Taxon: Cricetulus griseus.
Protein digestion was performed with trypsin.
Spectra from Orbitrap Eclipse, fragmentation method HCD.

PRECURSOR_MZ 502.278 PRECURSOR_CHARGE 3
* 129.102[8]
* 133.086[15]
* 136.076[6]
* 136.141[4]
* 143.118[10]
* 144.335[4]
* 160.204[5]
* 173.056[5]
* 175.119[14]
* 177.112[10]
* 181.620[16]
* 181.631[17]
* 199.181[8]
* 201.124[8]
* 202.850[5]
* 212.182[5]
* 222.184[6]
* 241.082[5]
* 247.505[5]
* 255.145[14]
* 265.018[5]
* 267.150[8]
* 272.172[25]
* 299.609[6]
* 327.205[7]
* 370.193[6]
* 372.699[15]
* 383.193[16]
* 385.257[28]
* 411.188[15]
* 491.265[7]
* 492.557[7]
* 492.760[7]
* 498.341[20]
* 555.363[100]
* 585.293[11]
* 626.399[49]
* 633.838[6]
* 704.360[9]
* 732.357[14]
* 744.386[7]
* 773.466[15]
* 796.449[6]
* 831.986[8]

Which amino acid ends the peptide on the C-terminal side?
That is arginine (R).

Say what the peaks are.
y1 at 175.119, y2 at 272.172, y3 at 385.257, y4 at 498.341, y5 at 555.363, y6 at 626.399, y7 at 773.466, b6 at 585.293, b7 at 732.357, y2-NH3 at 255.145, b2-H2O at 241.082, b4-H2O at 411.188, a7 at 704.360, int GIVG at 327.205

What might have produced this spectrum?
EEGIVGFFAGLIPR (confidence 99%)